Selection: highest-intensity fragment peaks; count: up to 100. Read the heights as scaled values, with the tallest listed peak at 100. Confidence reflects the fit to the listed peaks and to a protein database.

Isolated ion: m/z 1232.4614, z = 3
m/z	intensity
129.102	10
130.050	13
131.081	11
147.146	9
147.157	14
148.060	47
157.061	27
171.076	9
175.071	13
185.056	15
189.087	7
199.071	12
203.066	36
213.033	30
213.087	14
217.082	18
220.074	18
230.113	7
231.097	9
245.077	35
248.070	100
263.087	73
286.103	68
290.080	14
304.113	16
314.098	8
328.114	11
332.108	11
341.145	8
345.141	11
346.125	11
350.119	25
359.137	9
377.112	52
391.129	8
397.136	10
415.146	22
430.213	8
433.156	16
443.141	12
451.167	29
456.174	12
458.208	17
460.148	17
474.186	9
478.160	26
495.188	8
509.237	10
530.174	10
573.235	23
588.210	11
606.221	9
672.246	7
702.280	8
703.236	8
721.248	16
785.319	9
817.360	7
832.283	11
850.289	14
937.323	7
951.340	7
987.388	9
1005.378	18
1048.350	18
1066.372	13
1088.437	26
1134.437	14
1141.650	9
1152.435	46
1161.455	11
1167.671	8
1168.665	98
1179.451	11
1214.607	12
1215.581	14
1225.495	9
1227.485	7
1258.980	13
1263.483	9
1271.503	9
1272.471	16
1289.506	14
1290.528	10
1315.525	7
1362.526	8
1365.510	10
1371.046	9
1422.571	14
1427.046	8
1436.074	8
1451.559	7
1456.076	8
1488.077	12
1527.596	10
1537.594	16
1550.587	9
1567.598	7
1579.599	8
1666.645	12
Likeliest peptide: SC(+57.02)ETQDESEIKDDETSC(+57.02)DNYHPM(+15.99)NVDETSDE
Estimated probability: 0.99
Competing matches: none
Chemical formula: C143H215N39O70S3
Calculated monoisotopic mass: 3694.3625 Da
Precursor mass error: -0.0 ppm
Share of listed intensity explained: 71%
Cleavages seen: 19 of 30
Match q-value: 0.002
Observed mass: 3694.362 Da
Termini: one end was not made by the enzyme
Fragment ions:
y1+ 148.060
y2+ 263.087
y3+ 350.119
y4+ 451.167
y10+ 1152.435
y11+ 1289.506
y21++ 1258.980
y22++ 1315.525
y25++ 1488.077
b2+ 248.070
b3+ 377.112
b4+ 478.160
b5+ 606.221
b6+ 721.248
b7+ 850.289
b8+ 937.323
b9+ 1066.372
b10+ 1179.451
b12+ 1422.571
b13+ 1537.594
b14+ 1666.645
b21++ 1272.471
b24++ 1451.559
y1-H2O+ 130.050
y2-H2O+ 245.077
y3-H2O+ 332.108
y4-H2O+ 433.156
y10-CH4SO+ 1088.437
y10-H2O+ 1134.437
y11-CH4SO+ 1225.495
y11-H2O+ 1271.503
y23-H2O++ 1371.046
y25-CH4SO++ 1456.076
b4-H2O+ 460.148
b5-H2O+ 588.210
b6-H2O+ 703.236
b7-H2O+ 832.283
b9-H2O+ 1048.350
b10-H2O+ 1161.455
b11-NH3+ 1290.528
b21-H2O++ 1263.483
a2+ 220.074
int TS-H2O 171.076
int SD-CO 175.071
int SD-H2O 185.056
int TS 189.087
int ES-H2O 199.071
int SD 203.066
int ET-H2O 213.087
int ES 217.082
int TQ 230.113
int ET 231.097
int TSD-H2O 286.103
int C(+57.02)E 290.080
int TSD 304.113
int ESE-H2O 328.114
int TQD 345.141
int ESE 346.125
int PM(+15.99)N 359.137
int C(+57.02)ET 391.129
int PM(+15.99)NV 458.208
int ETQD 474.186
int PM(+15.99)NVD 573.235
int PM(+15.99)NVDE 702.280

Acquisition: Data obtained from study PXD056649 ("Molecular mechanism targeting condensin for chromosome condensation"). The sample was prepared from Saccharomyces cerevisiae. Purified proteins crosslinked with BS3 (or EDC/NHS), resolved by SDS-PAGE, bands reduced, alkylated, digested with GluC plus trypsin or trypsin only; EASY-Spray 50 cm C18 nanoLC, Orbitrap Fusion Lumos, high/high MS and MS2 in Orbitrap. Conditions of this sample: material: recombinant full-length Sgo1 with condensin holo-complex; treatment: BS3 crosslinking; extract: gel band, GluC then trypsin digest. Proteolytic enzyme: trypsin. Instrument for these spectra: Orbitrap Fusion Lumos.